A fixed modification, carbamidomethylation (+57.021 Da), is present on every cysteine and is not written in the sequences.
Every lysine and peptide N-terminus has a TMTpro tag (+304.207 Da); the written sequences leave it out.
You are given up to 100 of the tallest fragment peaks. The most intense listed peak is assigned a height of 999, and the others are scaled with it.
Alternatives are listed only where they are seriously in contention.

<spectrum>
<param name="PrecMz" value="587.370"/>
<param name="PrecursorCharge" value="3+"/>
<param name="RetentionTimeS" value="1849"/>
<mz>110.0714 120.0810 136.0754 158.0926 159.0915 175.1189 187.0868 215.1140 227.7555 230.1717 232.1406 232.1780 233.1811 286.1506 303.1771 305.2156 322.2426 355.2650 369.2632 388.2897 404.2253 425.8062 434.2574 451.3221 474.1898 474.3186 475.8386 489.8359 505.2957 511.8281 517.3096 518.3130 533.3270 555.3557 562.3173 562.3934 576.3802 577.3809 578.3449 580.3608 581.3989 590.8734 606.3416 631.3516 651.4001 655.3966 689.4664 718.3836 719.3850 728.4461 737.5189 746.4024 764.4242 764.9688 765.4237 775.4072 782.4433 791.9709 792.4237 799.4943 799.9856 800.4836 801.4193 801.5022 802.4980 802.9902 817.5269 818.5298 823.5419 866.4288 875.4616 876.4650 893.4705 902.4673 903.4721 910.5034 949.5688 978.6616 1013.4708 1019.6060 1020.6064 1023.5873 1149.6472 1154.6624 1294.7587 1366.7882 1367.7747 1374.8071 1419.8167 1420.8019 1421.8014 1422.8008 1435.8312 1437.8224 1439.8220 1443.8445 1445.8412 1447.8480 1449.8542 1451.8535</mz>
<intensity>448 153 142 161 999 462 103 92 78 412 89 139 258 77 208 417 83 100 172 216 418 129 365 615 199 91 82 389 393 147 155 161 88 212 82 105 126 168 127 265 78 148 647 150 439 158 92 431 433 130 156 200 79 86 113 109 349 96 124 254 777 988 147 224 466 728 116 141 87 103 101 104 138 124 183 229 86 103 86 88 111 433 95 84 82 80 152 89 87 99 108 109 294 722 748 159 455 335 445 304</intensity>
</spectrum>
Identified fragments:
451.3221,y1 +K
580.3608,y2 +E
651.4001,y3 +A
782.4433,y4 +M
910.5034,y5 +Q
1023.5873,y6 +L
737.5189,b1 +K
369.2632,b1++
425.8062,b2++ +L
978.6616,b3 +Q
489.8359,b3++
555.3557,b4++ +M
590.8734,b5++ +A
655.3966,b6++ +E
765.4237,y4-NH3
893.4705,y5-NH3
305.2156,intact tag
Assignment: KLQMAEK (prob. 99%)
Cleavages seen: 6 of 6 | Protein match: Quinone oxidoreductase PIG3 (TP53I3, Q53FA7) | Residues: 177-183 | Observed mass: 1759.088 Da | Stretches of unproven order: none

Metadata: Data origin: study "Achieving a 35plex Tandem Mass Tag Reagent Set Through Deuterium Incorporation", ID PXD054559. The sample originates from Homo sapiens. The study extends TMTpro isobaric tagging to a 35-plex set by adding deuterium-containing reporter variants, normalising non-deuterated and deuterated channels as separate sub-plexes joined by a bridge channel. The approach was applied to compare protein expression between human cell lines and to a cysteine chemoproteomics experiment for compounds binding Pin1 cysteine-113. Experimental condition: material: cells. The digesting enzyme was trypsin. For these spectra the fragmentation method was HCD.